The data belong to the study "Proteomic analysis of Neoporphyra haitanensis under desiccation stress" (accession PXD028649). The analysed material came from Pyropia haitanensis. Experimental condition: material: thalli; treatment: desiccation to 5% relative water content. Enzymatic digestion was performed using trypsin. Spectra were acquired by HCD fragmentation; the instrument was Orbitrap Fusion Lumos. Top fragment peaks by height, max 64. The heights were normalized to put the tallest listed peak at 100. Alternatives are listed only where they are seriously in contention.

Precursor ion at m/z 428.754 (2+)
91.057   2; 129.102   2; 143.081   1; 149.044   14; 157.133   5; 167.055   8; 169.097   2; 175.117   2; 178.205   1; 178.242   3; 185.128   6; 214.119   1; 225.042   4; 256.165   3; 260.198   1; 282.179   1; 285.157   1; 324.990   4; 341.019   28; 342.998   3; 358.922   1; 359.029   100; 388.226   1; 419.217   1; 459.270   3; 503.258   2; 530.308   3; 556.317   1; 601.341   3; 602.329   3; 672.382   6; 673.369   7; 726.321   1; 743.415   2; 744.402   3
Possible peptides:
1) LAAAAAAAAR (very likely)
Formula: C36H65N13O11
Calculated mass: 855.4926 Da
Matched intensity: 14%
Bonds covered: 7 of 9
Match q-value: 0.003
Residues whose order the peaks leave open: none
Ion assignments: 185.128 b2; 672.382 y8; 157.133 a2; 530.308 y6; 459.270 y5; 601.341 y7; 256.165 b3; 175.117 y1; 743.415 y9; 388.226 y4